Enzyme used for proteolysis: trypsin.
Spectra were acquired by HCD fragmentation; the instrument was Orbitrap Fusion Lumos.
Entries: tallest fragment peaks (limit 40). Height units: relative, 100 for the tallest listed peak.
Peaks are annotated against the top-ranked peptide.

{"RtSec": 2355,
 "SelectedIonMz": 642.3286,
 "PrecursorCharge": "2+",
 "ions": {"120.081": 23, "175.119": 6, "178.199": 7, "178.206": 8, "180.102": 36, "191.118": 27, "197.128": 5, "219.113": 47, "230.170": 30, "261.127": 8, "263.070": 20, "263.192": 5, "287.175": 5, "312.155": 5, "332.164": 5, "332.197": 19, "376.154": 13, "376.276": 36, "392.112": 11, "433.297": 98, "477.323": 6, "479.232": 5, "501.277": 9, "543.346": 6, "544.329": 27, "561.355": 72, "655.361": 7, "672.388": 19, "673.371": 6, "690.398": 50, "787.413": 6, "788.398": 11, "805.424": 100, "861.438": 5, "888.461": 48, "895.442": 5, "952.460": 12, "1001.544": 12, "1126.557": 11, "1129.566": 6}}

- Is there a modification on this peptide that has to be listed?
  Affirmative: oxidation on M4 and a TMT 6/10/11-plex tag on K9.

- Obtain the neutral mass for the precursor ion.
  It comes to 1282.643 Da, via (m/z − 1.00728) × 2.

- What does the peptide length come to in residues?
  The peptide has 9 residues.

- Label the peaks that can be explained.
  120.081 F immonium; 191.118 a(2); 219.113 b(2); 230.170 tag ion; 261.127 LM[Oxidation] internal; 263.070 M[Oxidation]D internal; 332.164 ALM[Oxidation] internal; 332.197 b(3); 376.154 LM[Oxidation]D internal; 376.276 y(1); 392.112 M[Oxidation]DE internal; 433.297 y(2); 479.232 b(4); 543.346 y(3)-H2O; 544.329 y(3)-NH3; 561.355 y(3); 672.388 y(4)-H2O; 673.371 y(4)-NH3; 690.398 y(4); 787.413 y(5)-H2O; 788.398 y(5)-NH3; 805.424 y(5); 888.461 y(6)-CH4SO; 952.460 y(6); 1001.544 y(7)-CH4SO

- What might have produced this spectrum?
  FALM[Oxidation]DEQGK[TMT6plex] - firm

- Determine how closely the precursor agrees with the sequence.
  Expected m/z 642.3288; deviation -0.3 ppm.